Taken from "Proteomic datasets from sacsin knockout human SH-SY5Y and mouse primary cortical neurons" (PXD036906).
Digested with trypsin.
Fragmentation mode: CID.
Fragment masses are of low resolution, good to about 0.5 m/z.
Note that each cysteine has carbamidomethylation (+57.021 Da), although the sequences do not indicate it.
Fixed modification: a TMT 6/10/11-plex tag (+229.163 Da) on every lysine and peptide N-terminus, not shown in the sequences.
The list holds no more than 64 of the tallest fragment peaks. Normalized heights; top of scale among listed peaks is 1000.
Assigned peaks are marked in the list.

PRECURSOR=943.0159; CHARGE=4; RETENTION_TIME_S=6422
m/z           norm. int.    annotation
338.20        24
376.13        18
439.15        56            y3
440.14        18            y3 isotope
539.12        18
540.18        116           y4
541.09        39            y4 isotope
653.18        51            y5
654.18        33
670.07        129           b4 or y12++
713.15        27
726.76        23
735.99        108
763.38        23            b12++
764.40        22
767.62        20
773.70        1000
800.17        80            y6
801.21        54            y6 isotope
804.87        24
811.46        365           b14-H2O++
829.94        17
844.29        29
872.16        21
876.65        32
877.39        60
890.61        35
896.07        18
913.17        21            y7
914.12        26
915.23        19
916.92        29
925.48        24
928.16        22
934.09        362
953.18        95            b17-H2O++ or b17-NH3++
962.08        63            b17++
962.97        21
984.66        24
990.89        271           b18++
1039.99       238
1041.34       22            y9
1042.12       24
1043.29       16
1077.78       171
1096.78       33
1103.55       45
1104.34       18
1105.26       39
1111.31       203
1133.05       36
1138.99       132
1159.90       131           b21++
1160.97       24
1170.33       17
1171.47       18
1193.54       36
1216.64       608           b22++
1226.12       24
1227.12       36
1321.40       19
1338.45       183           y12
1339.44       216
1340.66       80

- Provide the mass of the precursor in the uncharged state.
  3768.034 Da, found by subtracting 1.00728 from the m/z and multiplying the difference by 4.

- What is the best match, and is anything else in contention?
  {"VLLDPDGREEATGGLLGGPQLLPAEGALFLTTYR": "firm, 99%"}

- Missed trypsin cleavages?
  The count is 1, after R8.

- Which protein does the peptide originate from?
  Myotubularin-related protein 13 (Sbf2, E9PXF8), residues 889 to 922.

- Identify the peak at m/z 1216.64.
  The signal at m/z 1216.64 corresponds to b22++, namely the first 22 residues (VLLDPDGREEATGGLLGGPQLL), charge 2+.